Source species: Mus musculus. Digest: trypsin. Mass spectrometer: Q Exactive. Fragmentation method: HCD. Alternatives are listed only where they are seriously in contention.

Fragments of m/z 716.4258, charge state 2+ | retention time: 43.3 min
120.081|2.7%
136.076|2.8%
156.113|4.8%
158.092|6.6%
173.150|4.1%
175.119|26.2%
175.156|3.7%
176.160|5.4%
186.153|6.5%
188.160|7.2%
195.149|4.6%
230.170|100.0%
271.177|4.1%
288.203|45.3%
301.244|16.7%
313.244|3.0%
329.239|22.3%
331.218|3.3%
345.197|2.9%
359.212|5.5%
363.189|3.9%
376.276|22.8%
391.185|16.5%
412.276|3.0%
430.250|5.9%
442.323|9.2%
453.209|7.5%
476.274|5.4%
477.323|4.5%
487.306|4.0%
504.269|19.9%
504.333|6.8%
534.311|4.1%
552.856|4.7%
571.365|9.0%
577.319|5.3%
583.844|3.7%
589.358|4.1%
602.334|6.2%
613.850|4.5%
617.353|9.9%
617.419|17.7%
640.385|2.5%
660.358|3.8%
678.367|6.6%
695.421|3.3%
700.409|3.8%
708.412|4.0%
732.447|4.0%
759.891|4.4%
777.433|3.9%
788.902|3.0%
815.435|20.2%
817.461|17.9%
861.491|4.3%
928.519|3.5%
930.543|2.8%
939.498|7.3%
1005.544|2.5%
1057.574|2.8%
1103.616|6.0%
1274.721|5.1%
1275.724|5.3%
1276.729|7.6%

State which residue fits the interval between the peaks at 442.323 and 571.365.
gap=129.042; residue=glutamate (E); residue mass=129.043

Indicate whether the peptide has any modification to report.
Yes. What should be reported: a TMT 6/10/11-plex tag on the N-terminus and a TMT 6/10/11-plex tag on K8.

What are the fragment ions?
tag ion (230.17) | a1 (301.24) | b1 (329.24) | y1 (376.28) | b2 (442.32) | y2-17 (487.31) | y2 (504.33) | b3 (571.37) | y3 (617.42) | b4 (700.41) | y4 (732.45) | b5 (815.44) | y5 (861.49) | b6 (928.52) | y7 (1103.62)

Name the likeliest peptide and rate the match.
[+229.1629]-VLEEDLQK[+229.1629]
Confidence in the match: confident, 99%